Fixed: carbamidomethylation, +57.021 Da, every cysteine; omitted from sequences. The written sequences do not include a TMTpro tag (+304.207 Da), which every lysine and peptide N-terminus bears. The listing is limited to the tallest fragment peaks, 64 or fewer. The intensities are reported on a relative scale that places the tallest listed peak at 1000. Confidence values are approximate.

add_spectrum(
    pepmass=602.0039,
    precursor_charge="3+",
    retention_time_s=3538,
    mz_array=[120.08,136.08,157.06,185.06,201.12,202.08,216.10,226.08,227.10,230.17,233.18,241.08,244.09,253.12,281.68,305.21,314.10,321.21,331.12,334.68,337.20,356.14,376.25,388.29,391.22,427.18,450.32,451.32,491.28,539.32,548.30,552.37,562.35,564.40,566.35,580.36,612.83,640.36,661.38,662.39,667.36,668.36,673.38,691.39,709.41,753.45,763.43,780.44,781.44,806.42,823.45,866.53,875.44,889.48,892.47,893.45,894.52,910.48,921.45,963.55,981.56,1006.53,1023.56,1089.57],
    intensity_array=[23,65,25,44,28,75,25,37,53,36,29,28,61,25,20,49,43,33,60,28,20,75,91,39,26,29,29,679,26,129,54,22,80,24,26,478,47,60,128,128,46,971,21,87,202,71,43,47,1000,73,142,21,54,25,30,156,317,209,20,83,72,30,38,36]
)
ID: AYEILSNEEK
Est. probability: 0.99
PTMs: only the fixed ones | Formula: C68[13C]14H132N14[15N]4O26 | Calculated mass: 1802.9911 Da | Error: -0.7 ppm
Assignments: 136.08: Imm-Y; 201.12: internal-LS; 202.08: internal-SN; 216.10: internal-NE-CO; 226.08: internal-NE-H2O; 244.09: internal-NE; 281.68: y2-H2O++; 305.21: intact tag; 331.12: internal-SNE; 376.25: b1; 451.32: y1; 539.32: b2; 562.35: y2-H2O; 580.36: y2; 640.36: a3; 668.36: b3; 691.39: y3-H2O; 709.41: y3; 753.45: a4; 763.43: b4-H2O; 781.44: b4; 806.42: y4-NH3; 823.45: y4; 866.53: a5; 892.47: y5-H2O; 893.45: y5-NH3; 894.52: b5; 910.48: y5; 963.55: b6-H2O; 981.56: b6; 1006.53: y6-NH3; 1023.56: y6

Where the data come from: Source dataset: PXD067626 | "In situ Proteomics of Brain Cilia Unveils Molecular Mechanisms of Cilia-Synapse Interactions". The sample comes from Mus musculus. Conditions of this sample: extract: streptavidin-enriched biotinylated proteins; fraction: fraction 4. Protease: trypsin. Fragmentation type: HCD.